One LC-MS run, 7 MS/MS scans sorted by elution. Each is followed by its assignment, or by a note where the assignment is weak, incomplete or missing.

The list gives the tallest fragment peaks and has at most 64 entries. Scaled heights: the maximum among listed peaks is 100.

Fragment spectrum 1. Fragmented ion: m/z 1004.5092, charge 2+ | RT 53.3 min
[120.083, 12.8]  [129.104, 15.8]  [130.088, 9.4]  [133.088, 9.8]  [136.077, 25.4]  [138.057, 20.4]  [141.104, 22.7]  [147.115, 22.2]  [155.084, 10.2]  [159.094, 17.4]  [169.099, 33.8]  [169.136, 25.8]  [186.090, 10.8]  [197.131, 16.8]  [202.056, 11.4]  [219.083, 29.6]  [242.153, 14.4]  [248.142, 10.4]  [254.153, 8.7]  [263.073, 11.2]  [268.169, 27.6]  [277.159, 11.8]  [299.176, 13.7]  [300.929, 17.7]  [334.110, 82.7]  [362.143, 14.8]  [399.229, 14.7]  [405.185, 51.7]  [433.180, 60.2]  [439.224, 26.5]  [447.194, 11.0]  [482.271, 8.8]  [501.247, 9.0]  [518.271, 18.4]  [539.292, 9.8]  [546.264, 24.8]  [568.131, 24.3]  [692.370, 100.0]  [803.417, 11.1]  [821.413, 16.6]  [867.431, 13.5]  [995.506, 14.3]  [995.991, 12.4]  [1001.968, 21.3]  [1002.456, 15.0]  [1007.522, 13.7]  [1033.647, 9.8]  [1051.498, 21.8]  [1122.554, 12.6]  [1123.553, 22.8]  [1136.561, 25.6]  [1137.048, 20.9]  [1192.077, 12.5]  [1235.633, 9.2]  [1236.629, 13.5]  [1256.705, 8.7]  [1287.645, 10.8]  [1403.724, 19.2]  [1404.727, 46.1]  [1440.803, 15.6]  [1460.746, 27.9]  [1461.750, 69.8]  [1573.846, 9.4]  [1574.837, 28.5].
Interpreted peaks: 129.104 is y1-H2O; 130.088 is y1-NH3; 136.077 is immonium Y; 147.115 is y1; 155.084 is b2-CH4SO; 219.083 is b2; 254.153 is internal PGV; 268.169 is internal LGP; 334.110 is b3; 362.143 is internal M[Oxidation]DV; 405.185 is a4; 433.180 is b4; 439.224 is y3; 518.271 is a5; 539.292 is b6-CH4SO; 546.264 is b5; 692.370 is y6; 821.413 is y7; 1007.522 is y9; 1122.554 is y10; 1123.553 is y10+i; 1235.633 is y11; 1236.629 is y11+i; 1403.724 is y13; 1404.727 is b15-CH4SO; 1460.746 is y14; 1461.750 is y14+i
Peptide: AM[Oxidation]DVLGPALDSVEPGVYEK picked at isotope +2, probability 99%
Modified residues: oxidation on M2
Calculated mass: 2004.9714 Da
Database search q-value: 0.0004
Protein match: Septation ring formation regulator EzrA (ezrA, A0A9Q3SX19)
Neutral mass: 2007.004 Da (M+2 peak)

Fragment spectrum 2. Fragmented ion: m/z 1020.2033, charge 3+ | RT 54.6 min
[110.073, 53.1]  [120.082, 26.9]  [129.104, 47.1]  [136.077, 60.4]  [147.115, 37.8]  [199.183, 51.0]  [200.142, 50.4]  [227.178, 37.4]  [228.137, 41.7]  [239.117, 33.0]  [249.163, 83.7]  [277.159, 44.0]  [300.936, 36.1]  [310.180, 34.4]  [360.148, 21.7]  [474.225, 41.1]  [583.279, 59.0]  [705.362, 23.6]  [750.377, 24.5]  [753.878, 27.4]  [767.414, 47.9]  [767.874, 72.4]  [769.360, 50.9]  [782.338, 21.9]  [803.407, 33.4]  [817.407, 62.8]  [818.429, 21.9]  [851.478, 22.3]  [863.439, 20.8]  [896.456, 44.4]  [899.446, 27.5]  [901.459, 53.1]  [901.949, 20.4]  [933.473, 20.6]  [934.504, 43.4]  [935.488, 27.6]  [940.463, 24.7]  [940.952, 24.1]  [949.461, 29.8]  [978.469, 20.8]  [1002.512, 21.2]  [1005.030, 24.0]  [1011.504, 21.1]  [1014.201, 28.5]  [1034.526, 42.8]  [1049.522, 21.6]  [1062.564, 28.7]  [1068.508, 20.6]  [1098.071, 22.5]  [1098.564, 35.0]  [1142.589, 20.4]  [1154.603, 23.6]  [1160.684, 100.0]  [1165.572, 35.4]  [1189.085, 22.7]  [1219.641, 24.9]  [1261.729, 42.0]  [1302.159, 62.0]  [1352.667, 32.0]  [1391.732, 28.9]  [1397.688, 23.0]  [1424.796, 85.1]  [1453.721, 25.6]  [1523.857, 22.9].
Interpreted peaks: 110.073 is immonium H; 129.104 is y1-H2O; 136.077 is immonium Y; 147.115 is y1; 200.142 is internal NL-CO; 228.137 is internal NL; 249.163 is a2; 277.159 is b2; 310.180 is y2; 474.225 is internal TDKE; 750.377 is b6; 767.874 is b13²⁺; 817.407 is b14²⁺; 851.478 is y7; 934.504 is b8; 940.463 is b16-H2O²⁺; 940.952 is b16-NH3²⁺; 949.461 is b16²⁺; 1005.030 is y17²⁺; 1014.201 is p-NH3³⁺; 1049.522 is b9; 1062.564 is y18²⁺; 1098.071 is y19²⁺; 1098.564 is y19²⁺+i; 1154.603 is y20²⁺; 1160.684 is y10; 1261.729 is y11; 1397.688 is b12; 1424.796 is y12; 1523.857 is y13
Peptide: YITDKELAN[Deamidated]GYQHVYTPVLSNLNLYK picked at isotope +1, probability 90%
Modified residues: deamidation on N9
Calculated mass: 3056.5495 Da
Neutral mass: 3057.588 Da (M+1 peak)

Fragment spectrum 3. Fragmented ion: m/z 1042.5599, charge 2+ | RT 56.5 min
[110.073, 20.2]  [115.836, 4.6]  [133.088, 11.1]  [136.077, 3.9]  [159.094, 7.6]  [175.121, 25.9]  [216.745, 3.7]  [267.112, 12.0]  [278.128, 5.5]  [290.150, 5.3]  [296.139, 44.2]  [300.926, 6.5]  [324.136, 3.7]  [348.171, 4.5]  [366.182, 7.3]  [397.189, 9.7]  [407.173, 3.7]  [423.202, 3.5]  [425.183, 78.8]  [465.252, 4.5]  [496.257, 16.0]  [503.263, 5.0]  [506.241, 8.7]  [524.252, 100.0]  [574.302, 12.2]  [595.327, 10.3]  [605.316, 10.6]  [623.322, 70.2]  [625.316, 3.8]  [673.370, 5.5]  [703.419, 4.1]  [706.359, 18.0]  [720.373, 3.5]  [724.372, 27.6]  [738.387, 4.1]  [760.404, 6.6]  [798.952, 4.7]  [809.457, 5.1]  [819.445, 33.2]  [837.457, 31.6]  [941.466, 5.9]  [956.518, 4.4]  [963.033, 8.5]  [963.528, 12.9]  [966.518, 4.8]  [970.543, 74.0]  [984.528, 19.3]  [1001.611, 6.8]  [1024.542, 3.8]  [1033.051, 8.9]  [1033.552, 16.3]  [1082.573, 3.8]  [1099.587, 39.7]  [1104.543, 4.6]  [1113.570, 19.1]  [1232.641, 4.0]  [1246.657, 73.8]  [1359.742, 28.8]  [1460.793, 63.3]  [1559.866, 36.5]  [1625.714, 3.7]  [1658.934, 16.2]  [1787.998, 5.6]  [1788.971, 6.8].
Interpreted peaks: 110.073 is immonium H; 175.121 is y1; 267.112 is internal HE; 278.128 is b3-H2O; 290.150 is y2; 296.139 is b3; 324.136 is internal GHE; 348.171 is internal HEV-H2O; 366.182 is internal HEV; 397.189 is a4; 407.173 is b4-H2O; 423.202 is internal GHEV; 425.183 is b4; 465.252 is internal HEVV; 496.257 is a5; 503.263 is y4; 506.241 is b5-H2O; 524.252 is b5; 574.302 is y5; 595.327 is a6; 605.316 is b6-H2O; 623.322 is b6; 673.370 is y6; 706.359 is b7-H2O; 724.372 is b7; 760.404 is y7; 809.457 is a8; 819.445 is b8-H2O; 837.457 is b8; 966.518 is b9-H2O; 970.543 is y9; 984.528 is b9; 1033.051 is p-H2O²⁺; 1033.552 is p-NH3²⁺; 1099.587 is y10; 1113.570 is b10; 1246.657 is y11; 1359.742 is y12; 1460.793 is y13; 1559.866 is y14; 1658.934 is y15
Peptide: TGHEVVTLFEPLSVANVDR picked at isotope +1, probability 99%
Modified residues: none
Calculated mass: 2082.0746 Da
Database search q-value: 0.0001
Neutral mass: 2083.105 Da (M+1 peak)

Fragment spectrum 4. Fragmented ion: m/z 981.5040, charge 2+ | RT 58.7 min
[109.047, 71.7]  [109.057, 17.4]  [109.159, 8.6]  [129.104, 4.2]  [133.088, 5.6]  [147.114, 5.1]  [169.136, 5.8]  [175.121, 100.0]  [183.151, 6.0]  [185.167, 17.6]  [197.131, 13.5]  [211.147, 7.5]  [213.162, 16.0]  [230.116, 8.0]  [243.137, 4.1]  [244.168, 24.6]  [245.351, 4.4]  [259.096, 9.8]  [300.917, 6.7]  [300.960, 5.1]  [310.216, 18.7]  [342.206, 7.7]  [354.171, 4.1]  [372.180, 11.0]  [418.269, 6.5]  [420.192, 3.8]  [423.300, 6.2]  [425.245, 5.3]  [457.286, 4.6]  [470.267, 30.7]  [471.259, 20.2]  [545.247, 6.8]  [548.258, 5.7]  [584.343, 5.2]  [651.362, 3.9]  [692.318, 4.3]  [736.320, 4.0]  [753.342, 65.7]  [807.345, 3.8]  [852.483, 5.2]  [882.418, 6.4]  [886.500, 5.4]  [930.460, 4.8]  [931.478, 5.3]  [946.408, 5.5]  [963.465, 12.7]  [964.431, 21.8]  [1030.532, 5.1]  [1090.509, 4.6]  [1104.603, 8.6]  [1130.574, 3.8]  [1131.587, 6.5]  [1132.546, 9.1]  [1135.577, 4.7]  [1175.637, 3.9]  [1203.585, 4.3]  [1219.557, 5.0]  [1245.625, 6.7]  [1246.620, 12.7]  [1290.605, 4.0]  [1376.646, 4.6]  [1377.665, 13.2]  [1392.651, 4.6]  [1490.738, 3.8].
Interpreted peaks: 129.104 is y1-H2O; 147.114 is y1; 183.151 is a2; 211.147 is b2; 310.216 is b3; 423.300 is b4; 692.318 is y6-NH3; 1132.546 is y9; 1219.557 is y10; 1290.605 is y11
Peptide: LPVLFTASPYYQGM[Oxidation]MVK picked at isotope +1, probability 35% / LPVLFTASPYYQGMM[Oxidation]VK picked at isotope +1, probability 30%
Neutral mass: 1960.993 Da (M+1 peak)

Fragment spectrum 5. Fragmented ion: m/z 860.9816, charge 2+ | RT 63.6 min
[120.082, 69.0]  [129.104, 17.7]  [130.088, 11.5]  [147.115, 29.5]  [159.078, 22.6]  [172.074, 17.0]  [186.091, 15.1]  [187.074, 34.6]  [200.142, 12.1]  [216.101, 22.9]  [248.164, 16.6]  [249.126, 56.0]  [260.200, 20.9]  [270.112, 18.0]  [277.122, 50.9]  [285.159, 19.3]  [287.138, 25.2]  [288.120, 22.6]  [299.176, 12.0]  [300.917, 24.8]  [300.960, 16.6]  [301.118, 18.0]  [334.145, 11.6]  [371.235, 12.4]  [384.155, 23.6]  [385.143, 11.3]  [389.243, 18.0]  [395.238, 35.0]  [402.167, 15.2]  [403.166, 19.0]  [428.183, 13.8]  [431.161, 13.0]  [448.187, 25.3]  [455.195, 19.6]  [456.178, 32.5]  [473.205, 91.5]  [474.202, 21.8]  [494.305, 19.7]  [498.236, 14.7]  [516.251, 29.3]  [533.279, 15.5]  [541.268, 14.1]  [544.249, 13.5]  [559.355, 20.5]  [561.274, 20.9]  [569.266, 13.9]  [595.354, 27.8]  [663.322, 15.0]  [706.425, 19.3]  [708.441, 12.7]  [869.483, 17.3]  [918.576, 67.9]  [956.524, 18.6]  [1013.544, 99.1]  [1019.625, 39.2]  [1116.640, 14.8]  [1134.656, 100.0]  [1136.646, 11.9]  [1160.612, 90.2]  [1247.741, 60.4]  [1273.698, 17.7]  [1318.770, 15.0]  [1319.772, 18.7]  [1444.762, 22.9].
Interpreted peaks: 120.082 is immonium F; 129.104 is y1-H2O; 130.088 is y1-NH3; 147.115 is y1; 159.078 is a2; 186.091 is internal NA; 187.074 is b2; 216.101 is internal TN; 248.164 is y2; 249.126 is internal FT; 270.112 is b3-H2O; 287.138 is internal ATN; 288.120 is b3; 299.176 is internal NAI; 384.155 is b4-H2O; 385.143 is b4-NH3; 395.238 is y3; 402.167 is b4; 455.195 is b5-H2O; 456.178 is b5-NH3; 473.205 is b5; 494.305 is y4; 569.266 is b6-NH3; 595.354 is y5; 708.441 is y6; 918.576 is y8; 1019.625 is y9; 1116.640 is y10-H2O; 1134.656 is y10; 1247.741 is y11; 1318.770 is y12; 1319.772 is y12+i
Peptide: DATNAIDTPLLTVFTK picked at isotope +1, probability 90%
Modified residues: none
Calculated mass: 1718.9091 Da
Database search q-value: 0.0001
Protein match: tetrahydrofolate synthase (C122C_1261, A0A9Q3SUP9)
Neutral mass: 1719.949 Da (M+1 peak)

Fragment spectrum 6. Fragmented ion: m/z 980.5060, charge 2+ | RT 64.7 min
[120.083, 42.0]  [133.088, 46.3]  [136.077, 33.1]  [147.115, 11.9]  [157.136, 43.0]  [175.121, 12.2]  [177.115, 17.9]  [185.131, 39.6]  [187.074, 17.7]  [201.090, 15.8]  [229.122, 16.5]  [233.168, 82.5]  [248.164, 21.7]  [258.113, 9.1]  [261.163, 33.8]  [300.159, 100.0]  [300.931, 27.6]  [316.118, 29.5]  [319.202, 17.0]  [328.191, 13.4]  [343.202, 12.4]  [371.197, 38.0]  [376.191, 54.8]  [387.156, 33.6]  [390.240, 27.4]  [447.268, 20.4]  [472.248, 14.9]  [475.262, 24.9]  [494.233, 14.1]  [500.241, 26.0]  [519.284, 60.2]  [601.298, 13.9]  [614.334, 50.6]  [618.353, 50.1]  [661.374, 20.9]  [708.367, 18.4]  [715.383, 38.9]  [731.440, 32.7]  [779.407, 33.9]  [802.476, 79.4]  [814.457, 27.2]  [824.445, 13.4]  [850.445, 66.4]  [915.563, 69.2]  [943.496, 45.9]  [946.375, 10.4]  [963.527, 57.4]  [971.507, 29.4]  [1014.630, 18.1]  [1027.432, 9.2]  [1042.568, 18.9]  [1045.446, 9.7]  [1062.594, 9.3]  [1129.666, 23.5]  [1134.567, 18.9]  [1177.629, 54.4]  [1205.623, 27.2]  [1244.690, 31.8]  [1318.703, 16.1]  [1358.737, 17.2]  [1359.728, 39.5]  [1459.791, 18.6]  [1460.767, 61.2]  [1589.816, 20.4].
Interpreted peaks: 147.115 is y1; 157.136 is a2; 185.131 is b2; 187.074 is internal DA; 201.090 is internal AE; 229.122 is internal LD; 248.164 is y2; 300.159 is b3; 316.118 is internal DAE; 319.202 is y3; 328.191 is internal DVI; 343.202 is a4; 371.197 is b4; 390.240 is y4; 472.248 is a5; 500.241 is b5; 519.284 is y5; 614.334 is y12-NH3²⁺; 618.353 is y6; 731.440 is y7; 802.476 is y8; 915.563 is y9; 946.375 is b9; 971.507 is p-H2O²⁺; 1014.630 is y10; 1027.432 is b10-H2O; 1045.446 is b10; 1129.666 is y11; 1244.690 is y12; 1359.728 is y13; 1460.767 is y14; 1589.816 is y15
Peptide: ALDAETN[Deamidated]DDVIALVEAATK, probability 98%
Modified residues: deamidation on N7
Calculated mass: 1958.9684 Da
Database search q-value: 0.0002
Protein match: Phosphoenolpyruvate-protein phosphotransferase (ptsP, A0A9Q3SWL9)
Neutral mass: 1958.997 Da

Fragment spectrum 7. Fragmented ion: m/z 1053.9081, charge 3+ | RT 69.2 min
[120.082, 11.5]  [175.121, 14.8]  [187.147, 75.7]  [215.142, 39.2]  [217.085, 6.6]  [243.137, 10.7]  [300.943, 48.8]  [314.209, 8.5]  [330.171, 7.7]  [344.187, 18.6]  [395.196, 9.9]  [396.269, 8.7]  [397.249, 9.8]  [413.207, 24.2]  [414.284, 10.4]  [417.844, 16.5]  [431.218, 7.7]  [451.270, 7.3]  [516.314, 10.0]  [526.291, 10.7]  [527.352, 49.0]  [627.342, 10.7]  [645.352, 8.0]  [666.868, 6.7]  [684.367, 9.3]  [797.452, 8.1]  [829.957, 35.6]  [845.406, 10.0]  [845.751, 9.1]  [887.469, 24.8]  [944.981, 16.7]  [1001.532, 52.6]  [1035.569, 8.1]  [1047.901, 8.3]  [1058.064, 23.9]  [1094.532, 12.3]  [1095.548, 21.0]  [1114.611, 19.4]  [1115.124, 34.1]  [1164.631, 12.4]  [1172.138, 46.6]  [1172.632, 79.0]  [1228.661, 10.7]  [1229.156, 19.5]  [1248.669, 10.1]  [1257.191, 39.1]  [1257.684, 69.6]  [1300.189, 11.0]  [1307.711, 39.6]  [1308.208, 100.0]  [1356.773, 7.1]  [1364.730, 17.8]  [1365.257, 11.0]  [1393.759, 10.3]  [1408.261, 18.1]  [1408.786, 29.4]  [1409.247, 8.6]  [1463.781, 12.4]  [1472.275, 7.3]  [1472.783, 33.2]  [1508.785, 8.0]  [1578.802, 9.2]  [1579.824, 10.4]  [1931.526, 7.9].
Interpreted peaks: 120.082 is immonium F; 175.121 is y1; 187.147 is a2; 215.142 is b2; 330.171 is internal LES; 344.187 is b3; 413.207 is b4-H2O; 431.218 is b4; 526.291 is b5-H2O; 527.352 is y4; 627.342 is b6-H2O; 645.352 is b6; 684.367 is b7-H2O; 797.452 is b8-H2O; 829.957 is y15²⁺; 887.469 is y16²⁺; 944.981 is y17²⁺; 1001.532 is y18²⁺; 1058.064 is y19²⁺; 1114.611 is y20²⁺; 1172.138 is y21²⁺; 1172.632 is y21²⁺+i; 1228.661 is y22²⁺; 1229.156 is y22²⁺+i; 1248.669 is y23-NH3²⁺; 1257.191 is y23²⁺; 1257.684 is y23²⁺+i; 1307.711 is y24²⁺; 1308.208 is y24²⁺+i; 1463.781 is y27-NH3²⁺; 1472.275 is y27²⁺; 1472.783 is y27²⁺+i
Peptide: TLESLTGIDLIIDDTPESVVLSGFDPVRR picked at isotope +2, probability 90%
Modified residues: none
Calculated mass: 3156.6554 Da
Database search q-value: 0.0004
Protein match: Ribonuclease Y (rny, A0A9Q3XTL3)
Neutral mass: 3158.702 Da (M+2 peak)

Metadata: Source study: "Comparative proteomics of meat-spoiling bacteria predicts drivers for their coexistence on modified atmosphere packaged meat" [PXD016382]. Sample details: material: bacterial cells; medium: meat simulation medium; time: exponential growth phase. Proteins were subjected to digestion with trypsin. Fragmentation was carried out by HCD, with Q Exactive HF-X as the instrument.